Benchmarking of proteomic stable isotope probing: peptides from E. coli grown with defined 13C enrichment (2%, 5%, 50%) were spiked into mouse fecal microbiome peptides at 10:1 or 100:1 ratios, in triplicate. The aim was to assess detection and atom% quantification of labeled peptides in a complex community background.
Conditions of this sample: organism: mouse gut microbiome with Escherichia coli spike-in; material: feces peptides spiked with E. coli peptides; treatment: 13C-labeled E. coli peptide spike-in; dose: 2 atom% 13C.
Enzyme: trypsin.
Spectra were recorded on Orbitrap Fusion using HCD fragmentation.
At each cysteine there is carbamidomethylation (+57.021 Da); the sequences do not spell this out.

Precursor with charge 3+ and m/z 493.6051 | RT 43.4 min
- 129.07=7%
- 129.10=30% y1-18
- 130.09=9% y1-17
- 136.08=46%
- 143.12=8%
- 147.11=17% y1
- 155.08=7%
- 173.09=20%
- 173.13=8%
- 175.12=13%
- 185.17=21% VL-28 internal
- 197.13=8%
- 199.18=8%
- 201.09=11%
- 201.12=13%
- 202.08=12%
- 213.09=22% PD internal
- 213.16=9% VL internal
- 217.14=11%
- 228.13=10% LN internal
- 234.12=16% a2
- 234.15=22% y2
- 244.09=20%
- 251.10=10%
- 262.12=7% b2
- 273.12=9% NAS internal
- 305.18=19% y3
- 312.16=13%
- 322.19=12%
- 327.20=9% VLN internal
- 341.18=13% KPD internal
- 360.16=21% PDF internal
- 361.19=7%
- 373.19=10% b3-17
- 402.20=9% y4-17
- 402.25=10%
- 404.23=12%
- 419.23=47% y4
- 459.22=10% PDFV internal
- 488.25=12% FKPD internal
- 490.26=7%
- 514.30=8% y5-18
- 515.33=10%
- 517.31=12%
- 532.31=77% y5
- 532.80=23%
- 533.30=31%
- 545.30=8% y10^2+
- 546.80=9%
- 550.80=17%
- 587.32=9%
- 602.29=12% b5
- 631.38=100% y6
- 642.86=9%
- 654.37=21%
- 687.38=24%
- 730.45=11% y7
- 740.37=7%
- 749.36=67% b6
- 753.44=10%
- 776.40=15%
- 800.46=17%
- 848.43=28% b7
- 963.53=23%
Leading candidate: NFKPDFVVLNASK
Confidence: 99%
Modified residues: none
Error: +0.4 ppm
Backbone bonds with an ion: 10 of 12
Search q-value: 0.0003
Precursor neutral mass: 1477.793 Da
Residues the ladder does not order: N1-F2, P4-D5